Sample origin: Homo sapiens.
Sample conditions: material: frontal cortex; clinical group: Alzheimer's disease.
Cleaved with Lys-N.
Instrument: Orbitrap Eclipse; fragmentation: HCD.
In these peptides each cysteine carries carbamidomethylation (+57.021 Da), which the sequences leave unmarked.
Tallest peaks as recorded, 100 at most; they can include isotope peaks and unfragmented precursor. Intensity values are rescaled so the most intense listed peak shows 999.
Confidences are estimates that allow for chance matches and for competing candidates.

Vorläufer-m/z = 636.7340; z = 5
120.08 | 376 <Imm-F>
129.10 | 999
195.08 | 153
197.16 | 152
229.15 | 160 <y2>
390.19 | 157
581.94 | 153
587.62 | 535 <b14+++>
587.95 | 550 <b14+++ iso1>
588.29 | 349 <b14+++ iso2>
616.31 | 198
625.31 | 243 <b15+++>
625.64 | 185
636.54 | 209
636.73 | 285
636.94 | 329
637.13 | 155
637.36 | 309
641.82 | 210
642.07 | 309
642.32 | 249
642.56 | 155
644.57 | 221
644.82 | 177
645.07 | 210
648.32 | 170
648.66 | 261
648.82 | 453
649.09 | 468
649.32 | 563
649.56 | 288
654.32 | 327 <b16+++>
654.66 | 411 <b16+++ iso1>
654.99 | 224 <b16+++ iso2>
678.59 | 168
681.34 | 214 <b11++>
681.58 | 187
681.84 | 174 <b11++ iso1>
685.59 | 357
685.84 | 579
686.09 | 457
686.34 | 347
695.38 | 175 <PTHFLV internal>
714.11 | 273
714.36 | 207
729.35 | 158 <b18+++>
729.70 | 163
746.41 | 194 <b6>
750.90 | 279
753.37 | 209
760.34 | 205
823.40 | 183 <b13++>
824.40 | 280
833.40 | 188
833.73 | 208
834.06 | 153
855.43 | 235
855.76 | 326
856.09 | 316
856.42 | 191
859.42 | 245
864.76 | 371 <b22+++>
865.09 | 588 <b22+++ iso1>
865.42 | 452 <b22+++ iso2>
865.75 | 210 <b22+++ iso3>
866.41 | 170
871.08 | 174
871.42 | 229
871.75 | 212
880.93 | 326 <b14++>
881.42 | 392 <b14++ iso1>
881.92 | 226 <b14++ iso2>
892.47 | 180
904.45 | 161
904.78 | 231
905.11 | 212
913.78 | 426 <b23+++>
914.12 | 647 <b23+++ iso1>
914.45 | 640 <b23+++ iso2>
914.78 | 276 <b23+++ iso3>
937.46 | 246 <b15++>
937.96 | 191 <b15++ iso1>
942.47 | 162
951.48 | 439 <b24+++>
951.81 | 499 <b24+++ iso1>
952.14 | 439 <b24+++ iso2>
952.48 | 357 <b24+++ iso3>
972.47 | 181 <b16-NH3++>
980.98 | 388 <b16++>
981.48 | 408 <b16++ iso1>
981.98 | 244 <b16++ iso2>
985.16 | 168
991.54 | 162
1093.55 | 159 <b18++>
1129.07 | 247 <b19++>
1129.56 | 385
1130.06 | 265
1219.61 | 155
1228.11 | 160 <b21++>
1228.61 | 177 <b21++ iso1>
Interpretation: KIIFEDDRCLAFHDISPQAPTHFLVIP - 99%
Mods: only the fixed ones
Error: +2.0 ppm
Intensity explained: 46%
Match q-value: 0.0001
Species: Homo sapiens
Order taken from the database: K1-D6, D7-A11, F12-H13, P17-Q18, P20-T21, I26-P27